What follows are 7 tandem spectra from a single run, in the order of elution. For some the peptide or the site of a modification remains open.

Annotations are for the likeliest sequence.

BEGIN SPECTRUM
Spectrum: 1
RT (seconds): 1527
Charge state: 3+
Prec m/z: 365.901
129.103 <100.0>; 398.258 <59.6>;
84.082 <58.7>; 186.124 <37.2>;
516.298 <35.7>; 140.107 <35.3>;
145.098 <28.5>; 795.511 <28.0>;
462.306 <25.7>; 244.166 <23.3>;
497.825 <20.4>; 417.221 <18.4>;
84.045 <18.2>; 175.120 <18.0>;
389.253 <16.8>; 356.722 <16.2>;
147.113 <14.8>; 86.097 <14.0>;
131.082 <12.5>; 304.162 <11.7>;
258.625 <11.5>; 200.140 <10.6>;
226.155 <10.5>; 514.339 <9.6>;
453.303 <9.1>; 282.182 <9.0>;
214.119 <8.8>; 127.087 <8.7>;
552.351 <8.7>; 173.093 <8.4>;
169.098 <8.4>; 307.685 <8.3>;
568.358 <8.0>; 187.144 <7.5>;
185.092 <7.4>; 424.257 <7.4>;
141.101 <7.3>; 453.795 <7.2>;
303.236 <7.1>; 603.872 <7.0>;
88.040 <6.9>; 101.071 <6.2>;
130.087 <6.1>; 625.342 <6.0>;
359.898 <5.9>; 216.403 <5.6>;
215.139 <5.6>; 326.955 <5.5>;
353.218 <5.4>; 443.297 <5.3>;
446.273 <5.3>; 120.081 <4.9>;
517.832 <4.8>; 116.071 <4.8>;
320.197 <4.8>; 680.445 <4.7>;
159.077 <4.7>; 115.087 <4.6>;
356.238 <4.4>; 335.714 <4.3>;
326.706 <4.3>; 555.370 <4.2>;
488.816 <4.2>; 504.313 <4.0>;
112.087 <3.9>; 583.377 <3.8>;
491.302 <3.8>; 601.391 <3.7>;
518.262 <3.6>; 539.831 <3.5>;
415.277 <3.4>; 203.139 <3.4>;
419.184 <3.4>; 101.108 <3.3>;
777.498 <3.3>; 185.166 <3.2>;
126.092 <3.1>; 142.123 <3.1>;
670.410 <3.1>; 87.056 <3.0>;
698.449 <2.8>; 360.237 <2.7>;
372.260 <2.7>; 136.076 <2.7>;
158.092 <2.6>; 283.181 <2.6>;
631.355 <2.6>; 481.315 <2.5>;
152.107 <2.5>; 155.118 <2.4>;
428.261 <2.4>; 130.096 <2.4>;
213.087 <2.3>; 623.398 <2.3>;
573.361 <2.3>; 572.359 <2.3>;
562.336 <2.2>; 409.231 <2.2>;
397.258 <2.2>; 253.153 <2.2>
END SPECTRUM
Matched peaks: 84.082: imm(K-NH3), 101.108: imm(K), 129.103: y1-H2O, 130.087: y1-NH3, 145.098: a2, 147.113: y1, 173.093: b2, 226.155: y2-H2O, 244.166: y2, 283.181: b3-H2O, 353.218: internal PK(prop)A, 359.898: p-H2O(3+), 372.260: y3, 398.258: y7(2+), 424.257: internal PK(prop)AA, 443.297: y4, 453.795: y8-NH3(2+), 462.306: y8(2+), 481.315: internal AKPK(prop), 497.825: y9(2+), 514.339: y5, 552.351: internal PK(prop)AAK, 795.511: y7
Ranking:
1. TAKPK(prop)AAKPK, 0.85
2. other, 0.15
Modified residues: propionylation on K5
Precursor neutral mass: 1094.681 Da

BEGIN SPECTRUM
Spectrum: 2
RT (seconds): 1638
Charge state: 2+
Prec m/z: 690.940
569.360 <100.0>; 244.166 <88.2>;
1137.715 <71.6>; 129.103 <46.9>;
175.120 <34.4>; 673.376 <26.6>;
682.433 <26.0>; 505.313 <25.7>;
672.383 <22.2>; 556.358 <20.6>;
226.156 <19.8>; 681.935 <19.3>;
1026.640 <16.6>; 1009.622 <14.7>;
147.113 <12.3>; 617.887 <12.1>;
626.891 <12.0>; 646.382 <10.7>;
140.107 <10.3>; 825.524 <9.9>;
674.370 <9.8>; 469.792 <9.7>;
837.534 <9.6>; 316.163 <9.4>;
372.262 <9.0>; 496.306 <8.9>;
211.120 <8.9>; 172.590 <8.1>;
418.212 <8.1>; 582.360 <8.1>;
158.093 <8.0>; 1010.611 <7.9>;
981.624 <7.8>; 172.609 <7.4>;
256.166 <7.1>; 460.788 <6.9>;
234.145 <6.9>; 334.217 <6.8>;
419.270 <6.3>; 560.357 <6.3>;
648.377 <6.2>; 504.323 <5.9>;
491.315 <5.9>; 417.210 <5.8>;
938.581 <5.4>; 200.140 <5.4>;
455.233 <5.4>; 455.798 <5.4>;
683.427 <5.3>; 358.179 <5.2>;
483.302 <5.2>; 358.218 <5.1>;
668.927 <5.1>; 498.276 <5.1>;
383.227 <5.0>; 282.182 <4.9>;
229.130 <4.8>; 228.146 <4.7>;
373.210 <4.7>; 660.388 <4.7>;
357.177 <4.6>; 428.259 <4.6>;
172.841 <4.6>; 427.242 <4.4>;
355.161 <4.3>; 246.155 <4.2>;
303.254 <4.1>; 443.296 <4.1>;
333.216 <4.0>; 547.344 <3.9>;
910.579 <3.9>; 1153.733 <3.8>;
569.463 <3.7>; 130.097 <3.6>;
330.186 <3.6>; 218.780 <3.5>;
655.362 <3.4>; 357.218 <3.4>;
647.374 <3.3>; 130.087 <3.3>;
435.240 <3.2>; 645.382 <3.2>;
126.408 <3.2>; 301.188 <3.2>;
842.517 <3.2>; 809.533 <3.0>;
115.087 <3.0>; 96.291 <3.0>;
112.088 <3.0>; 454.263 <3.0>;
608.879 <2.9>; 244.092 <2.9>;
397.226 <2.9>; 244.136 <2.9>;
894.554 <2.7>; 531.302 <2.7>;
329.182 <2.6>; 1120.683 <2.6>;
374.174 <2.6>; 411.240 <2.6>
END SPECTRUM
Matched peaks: 112.088: imm(R-NH3), 129.103: y1-H2O, 130.087: y1-NH3, 147.113: y1, 200.140: internal AK, 211.120: b2-NH3, 226.156: y2-H2O, 228.146: b2, 244.166: y2, 282.182: internal PK(prop), 301.188: internal TAK, 372.262: y3, 383.227: internal PK(prop)T, 411.240: b4-NH3, 419.270: b7(2+), 428.259: b4, 443.296: y4, 460.788: b8-H2O(2+), 469.792: b8(2+), 496.306: b9-H2O(2+), 505.313: b9(2+), 556.358: b5, 560.357: b10-H2O(2+), 569.360: b10(2+), 582.360: internal PK(prop)TAK, 608.879: b11-H2O(2+), 617.887: b11(2+), 681.935: p-H2O(2+), 682.433: p-NH3(2+), 809.533: a7, 825.524: y7, 837.534: b7, 938.581: b8, 981.624: a9, 1009.622: b9, 1120.683: b10-NH3, 1137.715: b10, 1153.733: y10
Ranking:
1. ARVTKPK(prop)TAKPK, 0.90
Modified residues: propionylation on K7
Precursor neutral mass: 1379.865 Da

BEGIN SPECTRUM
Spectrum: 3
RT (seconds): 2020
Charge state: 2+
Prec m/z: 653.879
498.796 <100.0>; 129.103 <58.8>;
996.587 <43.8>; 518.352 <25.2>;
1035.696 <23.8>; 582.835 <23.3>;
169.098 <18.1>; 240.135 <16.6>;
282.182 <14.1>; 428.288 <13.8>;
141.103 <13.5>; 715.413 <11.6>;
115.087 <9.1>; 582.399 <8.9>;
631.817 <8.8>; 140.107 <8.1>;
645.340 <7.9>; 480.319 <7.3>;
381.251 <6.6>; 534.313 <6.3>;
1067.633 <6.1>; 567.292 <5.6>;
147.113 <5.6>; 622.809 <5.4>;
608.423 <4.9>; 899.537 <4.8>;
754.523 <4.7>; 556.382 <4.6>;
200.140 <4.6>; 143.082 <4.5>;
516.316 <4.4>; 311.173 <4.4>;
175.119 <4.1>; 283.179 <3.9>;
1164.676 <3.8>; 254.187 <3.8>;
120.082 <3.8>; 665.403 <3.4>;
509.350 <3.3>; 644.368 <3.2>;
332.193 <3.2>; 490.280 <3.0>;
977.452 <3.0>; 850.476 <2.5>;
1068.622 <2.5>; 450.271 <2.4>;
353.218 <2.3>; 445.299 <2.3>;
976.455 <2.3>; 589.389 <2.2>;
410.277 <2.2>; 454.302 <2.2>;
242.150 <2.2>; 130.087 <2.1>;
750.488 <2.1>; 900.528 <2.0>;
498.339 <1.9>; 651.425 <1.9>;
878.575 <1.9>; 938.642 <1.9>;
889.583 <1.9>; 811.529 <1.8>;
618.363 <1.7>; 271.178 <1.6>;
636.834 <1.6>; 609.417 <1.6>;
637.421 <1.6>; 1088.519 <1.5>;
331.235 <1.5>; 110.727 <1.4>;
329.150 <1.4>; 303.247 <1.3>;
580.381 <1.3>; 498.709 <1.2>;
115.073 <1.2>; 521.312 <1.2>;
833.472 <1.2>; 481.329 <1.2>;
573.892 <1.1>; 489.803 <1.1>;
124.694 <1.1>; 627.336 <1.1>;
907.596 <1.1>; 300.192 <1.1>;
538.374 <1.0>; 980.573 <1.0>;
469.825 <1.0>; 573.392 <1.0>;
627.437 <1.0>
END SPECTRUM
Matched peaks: 115.087: a2, 129.103: y1-H2O, 130.087: y1-NH3, 141.103: internal AP-CO, 143.082: b2, 147.113: y1, 169.098: internal AP, 240.135: b3, 242.150: internal K(prop)G, 254.187: internal PK(prop)-CO, 282.182: internal PK(prop), 283.179: a4, 311.173: b4, 332.193: y3, 353.218: internal APK(prop), 450.271: y7(2+), 490.280: y8-NH3(2+), 498.796: y8(2+), 516.316: y4, 521.312: internal PAPK(prop)A, 534.313: y9(2+), 618.363: y11(2+), 665.403: internal PK(prop)AQK(prop), 715.413: y6, 899.537: y7, 996.587: y8, 1067.633: y9, 1164.676: y10
Ranking:
1. AAPAPK(prop)AQK(prop)GQK, 0.90
Modified residues: propionylation on K6 and propionylation on K9
Precursor neutral mass: 1305.743 Da

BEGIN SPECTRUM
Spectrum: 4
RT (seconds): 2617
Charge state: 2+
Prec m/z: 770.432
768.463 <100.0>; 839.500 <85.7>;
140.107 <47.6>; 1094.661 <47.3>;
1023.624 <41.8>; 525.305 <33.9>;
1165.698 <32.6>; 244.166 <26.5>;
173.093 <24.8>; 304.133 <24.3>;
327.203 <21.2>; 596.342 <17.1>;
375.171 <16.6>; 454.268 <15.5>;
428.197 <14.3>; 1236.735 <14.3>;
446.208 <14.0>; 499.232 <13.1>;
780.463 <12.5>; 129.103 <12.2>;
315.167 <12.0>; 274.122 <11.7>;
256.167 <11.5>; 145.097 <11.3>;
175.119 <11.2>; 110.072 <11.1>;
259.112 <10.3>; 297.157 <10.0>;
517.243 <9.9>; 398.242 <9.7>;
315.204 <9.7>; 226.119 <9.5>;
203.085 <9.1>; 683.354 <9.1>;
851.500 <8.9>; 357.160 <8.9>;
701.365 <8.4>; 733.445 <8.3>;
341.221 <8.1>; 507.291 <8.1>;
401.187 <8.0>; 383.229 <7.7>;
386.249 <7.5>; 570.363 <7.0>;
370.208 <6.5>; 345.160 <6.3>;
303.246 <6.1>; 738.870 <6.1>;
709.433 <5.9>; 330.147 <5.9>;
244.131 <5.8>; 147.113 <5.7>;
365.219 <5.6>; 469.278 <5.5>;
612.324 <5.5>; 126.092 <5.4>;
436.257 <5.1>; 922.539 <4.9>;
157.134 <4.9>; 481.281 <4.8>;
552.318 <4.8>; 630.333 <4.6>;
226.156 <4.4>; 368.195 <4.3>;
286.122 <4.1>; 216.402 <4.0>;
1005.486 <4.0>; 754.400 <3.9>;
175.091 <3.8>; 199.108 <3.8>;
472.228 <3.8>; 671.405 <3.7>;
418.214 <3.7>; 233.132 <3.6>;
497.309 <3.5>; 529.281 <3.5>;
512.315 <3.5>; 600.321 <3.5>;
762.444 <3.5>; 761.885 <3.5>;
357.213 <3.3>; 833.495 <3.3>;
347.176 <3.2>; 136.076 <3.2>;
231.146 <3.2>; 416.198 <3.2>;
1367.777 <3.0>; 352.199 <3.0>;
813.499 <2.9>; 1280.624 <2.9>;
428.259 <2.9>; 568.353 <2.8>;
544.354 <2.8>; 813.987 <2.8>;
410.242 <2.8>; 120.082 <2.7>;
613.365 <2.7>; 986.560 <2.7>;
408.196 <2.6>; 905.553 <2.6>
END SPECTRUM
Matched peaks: 129.103: y1-H2O, 145.097: a2, 147.113: y1, 173.093: b2, 175.091: internal AM-CO, 199.108: internal PT, 203.085: internal AM, 226.156: y2-H2O, 244.166: y2, 256.167: internal AK(prop), 274.122: internal AMA, 286.122: b3-H2O, 304.133: b3, 315.204: y3, 327.203: internal AAK(prop), 345.160: internal AMAA, 347.176: a4, 357.160: b4-H2O, 357.213: internal TK(prop)A, 365.219: internal PTK(prop)-H2O, 375.171: b4, 383.229: internal PTK(prop), 398.242: internal AAAK(prop), 418.214: a5, 428.197: b5-H2O, 446.208: b5, 454.268: internal K(prop)APT, 499.232: b6-H2O, 512.315: y9(2+), 517.243: b6, 525.305: internal PTK(prop)AA, 570.363: y5, 671.405: y6, 683.354: b7-H2O, 701.365: b7, 754.400: b8-H2O, 768.463: y7, 839.500: y8, 1023.624: y9, 1094.661: y10, 1165.698: y11, 1236.735: y12, 1367.777: y13
Ranking:
1. TAMAAAK(prop)APTK(prop)AAPK, 0.90
Modified residues: propionylation on K7 and propionylation on K11
Precursor neutral mass: 1538.849 Da

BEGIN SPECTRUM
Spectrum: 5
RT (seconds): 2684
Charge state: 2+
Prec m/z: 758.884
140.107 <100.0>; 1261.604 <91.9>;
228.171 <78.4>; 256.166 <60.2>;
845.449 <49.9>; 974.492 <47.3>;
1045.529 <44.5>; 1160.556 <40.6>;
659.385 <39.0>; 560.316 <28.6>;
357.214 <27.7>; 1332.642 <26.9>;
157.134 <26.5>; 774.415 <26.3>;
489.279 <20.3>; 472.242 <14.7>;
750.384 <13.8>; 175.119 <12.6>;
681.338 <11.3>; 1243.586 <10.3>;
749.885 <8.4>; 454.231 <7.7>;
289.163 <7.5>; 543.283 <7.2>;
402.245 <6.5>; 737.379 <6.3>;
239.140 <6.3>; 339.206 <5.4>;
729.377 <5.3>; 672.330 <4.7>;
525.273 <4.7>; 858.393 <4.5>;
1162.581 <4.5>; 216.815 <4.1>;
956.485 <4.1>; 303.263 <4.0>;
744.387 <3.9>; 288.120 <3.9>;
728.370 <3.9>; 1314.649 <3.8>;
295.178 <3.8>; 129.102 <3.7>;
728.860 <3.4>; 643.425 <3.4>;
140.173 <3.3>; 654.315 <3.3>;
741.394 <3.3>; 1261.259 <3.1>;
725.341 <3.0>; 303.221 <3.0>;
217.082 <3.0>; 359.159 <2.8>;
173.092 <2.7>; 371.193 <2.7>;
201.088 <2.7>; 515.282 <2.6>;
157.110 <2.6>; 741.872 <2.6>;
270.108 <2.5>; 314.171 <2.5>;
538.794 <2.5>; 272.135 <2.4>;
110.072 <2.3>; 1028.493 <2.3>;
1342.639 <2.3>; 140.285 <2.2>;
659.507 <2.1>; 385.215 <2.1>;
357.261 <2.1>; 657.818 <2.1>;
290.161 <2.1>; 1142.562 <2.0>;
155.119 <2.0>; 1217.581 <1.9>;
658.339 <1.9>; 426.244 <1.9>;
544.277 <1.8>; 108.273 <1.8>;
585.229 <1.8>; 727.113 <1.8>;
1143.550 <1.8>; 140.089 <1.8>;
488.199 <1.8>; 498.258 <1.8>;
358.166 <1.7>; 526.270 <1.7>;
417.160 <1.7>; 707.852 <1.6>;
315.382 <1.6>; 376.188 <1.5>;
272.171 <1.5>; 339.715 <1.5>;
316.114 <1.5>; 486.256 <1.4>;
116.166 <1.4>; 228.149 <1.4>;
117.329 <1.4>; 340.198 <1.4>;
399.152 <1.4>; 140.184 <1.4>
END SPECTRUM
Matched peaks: 157.110: y1-H2O, 157.134: a1, 173.092: internal AT, 175.119: y1, 201.088: internal AE, 217.082: internal TD, 228.171: a2, 239.140: b2-NH3, 256.166: b2, 270.108: internal ATD-H2O, 272.135: y2-NH3, 288.120: internal ATD, 289.163: y2, 316.114: internal DAE, 339.206: b3-H2O, 357.214: b3, 359.159: internal ATDA, 402.245: y3, 417.160: internal TDAE, 454.231: b4-H2O, 472.242: b4, 489.279: y4, 515.282: a5, 525.273: b5-H2O, 543.283: b5, 560.316: y5, 654.315: b6-H2O, 657.818: y13-H2O(2+), 659.385: y6, 725.341: b7-H2O, 749.885: p-H2O(2+), 750.384: p-H2O(2+) isotope, 774.415: y7, 845.449: y8, 858.393: b8, 956.485: y9-H2O, 974.492: y9, 1028.493: b10, 1045.529: y10, 1160.556: y11, 1243.586: y12-H2O, 1261.604: y12, 1332.642: y13
Ranking:
1. K(prop)ATDAEADVASLNR, 0.90
Modified residues: propionylation on K1
Precursor neutral mass: 1515.753 Da

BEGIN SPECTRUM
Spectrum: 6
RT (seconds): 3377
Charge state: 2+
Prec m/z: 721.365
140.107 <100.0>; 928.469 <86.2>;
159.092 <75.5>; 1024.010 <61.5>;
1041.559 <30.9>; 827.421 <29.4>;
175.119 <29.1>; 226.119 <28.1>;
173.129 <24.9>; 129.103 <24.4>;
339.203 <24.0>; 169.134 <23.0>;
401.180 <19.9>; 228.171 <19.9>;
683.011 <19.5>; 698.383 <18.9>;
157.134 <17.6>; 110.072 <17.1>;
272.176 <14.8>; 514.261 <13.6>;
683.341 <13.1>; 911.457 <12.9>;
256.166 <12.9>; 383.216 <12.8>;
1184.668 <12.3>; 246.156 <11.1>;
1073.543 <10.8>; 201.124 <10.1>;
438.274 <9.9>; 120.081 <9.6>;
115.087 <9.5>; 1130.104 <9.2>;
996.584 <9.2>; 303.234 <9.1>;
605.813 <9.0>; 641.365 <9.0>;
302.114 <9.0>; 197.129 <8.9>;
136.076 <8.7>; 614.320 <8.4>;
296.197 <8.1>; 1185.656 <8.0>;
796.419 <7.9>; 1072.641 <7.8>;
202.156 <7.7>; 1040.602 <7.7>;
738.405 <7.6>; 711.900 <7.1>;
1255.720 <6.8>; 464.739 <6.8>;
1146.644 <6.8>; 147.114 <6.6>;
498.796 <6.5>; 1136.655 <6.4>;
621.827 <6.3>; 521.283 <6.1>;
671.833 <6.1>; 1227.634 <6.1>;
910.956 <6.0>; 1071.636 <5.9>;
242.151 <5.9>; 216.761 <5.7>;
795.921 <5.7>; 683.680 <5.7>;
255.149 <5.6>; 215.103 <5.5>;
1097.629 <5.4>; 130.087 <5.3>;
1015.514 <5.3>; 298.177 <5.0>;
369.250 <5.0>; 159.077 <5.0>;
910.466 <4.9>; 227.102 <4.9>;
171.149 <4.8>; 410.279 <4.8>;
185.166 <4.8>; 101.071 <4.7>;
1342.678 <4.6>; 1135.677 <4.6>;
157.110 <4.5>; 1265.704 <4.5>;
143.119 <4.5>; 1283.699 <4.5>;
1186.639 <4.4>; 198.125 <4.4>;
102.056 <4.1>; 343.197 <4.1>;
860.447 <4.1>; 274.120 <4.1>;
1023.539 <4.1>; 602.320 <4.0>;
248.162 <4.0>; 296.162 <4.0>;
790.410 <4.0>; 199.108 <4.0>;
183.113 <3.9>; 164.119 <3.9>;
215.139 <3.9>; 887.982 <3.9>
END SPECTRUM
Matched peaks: 102.056: imm(E), 110.072: imm(H), 157.110: y1-H2O, 159.092: imm(W), 175.119: y1, 215.103: b2, 246.156: y2, 383.216: y3, 401.180: b3, 464.739: b7(2+), 514.261: b4, 521.283: y8(2+), 605.813: y9-NH3(2+), 614.320: y9(2+), 671.833: y10(2+), 698.383: y5, 827.421: y6, 910.466: b7-H2O, 911.457: b7-NH3, 928.469: b7, 1023.539: y8-H2O, 1041.559: y8, 1227.634: y9, 1342.678: y10
Ranking:
1. VDWLTEK(prop)MHAR, 0.90
Modified residues: propionylation on K7
Precursor neutral mass: 1440.715 Da

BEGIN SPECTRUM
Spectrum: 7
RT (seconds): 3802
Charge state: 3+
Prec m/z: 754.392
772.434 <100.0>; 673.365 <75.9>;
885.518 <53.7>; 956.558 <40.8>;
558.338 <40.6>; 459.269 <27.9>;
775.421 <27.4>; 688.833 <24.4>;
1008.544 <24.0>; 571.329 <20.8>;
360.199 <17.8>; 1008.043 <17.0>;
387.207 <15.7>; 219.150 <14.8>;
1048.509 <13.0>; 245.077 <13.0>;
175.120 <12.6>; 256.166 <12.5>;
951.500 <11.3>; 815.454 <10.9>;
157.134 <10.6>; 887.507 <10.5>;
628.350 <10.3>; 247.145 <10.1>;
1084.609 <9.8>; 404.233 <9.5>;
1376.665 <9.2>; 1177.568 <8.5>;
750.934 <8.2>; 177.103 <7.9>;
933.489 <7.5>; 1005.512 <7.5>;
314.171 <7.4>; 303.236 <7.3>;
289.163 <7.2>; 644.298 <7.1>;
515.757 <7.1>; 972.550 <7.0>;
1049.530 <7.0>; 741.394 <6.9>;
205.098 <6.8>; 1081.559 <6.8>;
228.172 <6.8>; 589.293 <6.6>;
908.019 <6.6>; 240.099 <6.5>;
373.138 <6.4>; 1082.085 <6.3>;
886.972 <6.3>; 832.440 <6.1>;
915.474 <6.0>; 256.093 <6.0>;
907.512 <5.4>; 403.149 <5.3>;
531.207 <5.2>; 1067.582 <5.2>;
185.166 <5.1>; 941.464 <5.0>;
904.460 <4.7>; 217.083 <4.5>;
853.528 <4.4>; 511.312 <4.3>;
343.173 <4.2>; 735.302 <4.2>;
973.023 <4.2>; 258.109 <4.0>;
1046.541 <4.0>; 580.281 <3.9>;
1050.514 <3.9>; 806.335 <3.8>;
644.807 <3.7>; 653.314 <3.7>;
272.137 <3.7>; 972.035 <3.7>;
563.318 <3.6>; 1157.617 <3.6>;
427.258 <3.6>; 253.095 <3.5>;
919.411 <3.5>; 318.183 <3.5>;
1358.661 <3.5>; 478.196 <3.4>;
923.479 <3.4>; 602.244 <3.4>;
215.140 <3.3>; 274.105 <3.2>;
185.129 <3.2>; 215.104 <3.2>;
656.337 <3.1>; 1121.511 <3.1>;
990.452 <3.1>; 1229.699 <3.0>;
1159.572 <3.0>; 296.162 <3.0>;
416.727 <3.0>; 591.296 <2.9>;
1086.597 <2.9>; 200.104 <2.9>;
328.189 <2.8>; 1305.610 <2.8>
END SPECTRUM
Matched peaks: 157.134: a1, 175.120: y1, 177.103: internal GF-CO, 185.129: b1, 200.104: internal QA, 205.098: internal GF, 215.104: internal VD, 217.083: internal TD, 228.172: a2, 240.099: internal EQ-H2O, 245.077: internal DE, 256.093: internal GTD-H2O, 256.166: b2, 258.109: internal EQ, 272.137: y2-NH3, 274.105: internal GTD, 289.163: y2, 314.171: internal VDV, 328.189: internal IVD, 343.173: y3-NH3, 360.199: y3, 373.138: internal DEQ, 387.207: b3, 403.149: internal GTDE, 416.727: b7(2+), 427.258: internal IVDV, 459.269: y4, 515.757: b9-H2O(2+), 558.338: y5, 571.329: b4, 580.281: b10-H2O(2+), 628.350: b5, 644.807: b11-NH3(2+), 653.314: b11(2+), 656.337: y6-NH3, 673.365: y6, 688.833: b12(2+), 772.434: y7, 775.421: b6, 832.440: b7, 885.518: y8, 915.474: b8-H2O, 933.489: b8, 951.500: b17(2+), 956.558: y9, 1048.509: b9, 1067.582: y10-NH3, 1084.609: y10, 1177.568: b10, 1305.610: b11, 1376.665: b12
Ranking:
1. (prop)-KAMK(prop)GFGTDEQAIVDVVANR, 0.75
2. K(prop)AMK(prop)GFGTDEQAIVDVVANR, 0.10
Precursor neutral mass: 2260.154 Da

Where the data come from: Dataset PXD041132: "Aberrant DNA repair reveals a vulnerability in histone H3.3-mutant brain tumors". The sample is from Homo sapiens. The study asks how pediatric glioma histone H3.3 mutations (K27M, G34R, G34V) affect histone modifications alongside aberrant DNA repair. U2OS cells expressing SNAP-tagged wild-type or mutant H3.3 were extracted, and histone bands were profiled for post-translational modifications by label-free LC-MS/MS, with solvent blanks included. Sample details: strain: U2OS; material: cells (histone gel bands from total extract). Digest: trypsin. The spectra come from Q Exactive HF, and fragmentation was by HCD.